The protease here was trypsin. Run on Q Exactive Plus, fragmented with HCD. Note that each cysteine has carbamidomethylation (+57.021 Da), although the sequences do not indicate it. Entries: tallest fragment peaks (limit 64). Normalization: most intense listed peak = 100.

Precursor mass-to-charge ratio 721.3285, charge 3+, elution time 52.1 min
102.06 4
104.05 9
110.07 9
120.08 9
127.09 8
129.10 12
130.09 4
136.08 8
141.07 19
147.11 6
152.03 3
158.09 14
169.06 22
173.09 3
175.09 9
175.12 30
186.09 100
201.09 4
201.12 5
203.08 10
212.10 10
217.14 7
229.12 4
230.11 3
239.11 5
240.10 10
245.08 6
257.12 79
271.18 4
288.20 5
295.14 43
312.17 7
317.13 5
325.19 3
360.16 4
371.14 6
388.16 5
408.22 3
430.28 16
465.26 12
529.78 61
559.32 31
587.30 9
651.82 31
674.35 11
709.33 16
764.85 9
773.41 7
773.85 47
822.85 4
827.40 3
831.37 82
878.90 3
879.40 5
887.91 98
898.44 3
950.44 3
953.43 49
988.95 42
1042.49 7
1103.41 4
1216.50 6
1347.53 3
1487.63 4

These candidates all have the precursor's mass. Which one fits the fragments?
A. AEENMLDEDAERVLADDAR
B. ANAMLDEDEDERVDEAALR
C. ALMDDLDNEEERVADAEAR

ANAMLDEDEDERVDEAALR, listed as B. Number of matched b and y ions: 2 for A, 19 for B and 1 for C.

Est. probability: 0.99
Assignments: 102.06 = immonium E; 104.05 = immonium M; 158.09 = a2; 169.06 = b2-NH3; 173.09 = internal EA-CO; 175.09 = internal AM-CO; 175.12 = y1; 186.09 = b2; 201.09 = internal EA; 201.12 = internal LD-CO; 203.08 = internal AM; 229.12 = internal LD; 239.11 = b3-H2O; 240.10 = b3-NH3; 245.08 = internal DE; 257.12 = b3; 271.18 = y2-NH3; 288.20 = y2; 317.13 = internal NAM; 371.14 = b4-NH3; 388.16 = b4; 430.28 = y4; 465.26 = y8++; 529.78 = y9++; 559.32 = y5; 587.30 = y10++; 651.82 = y11++; 674.35 = y6; 709.33 = y12++; 764.85 = y13-H2O++; 773.41 = y7; 773.85 = y13++; 822.85 = y14-NH3++; 831.37 = y14++; 878.90 = y15-H2O++; 879.40 = y15-NH3++; 887.91 = y15++; 953.43 = y16++; 988.95 = y17++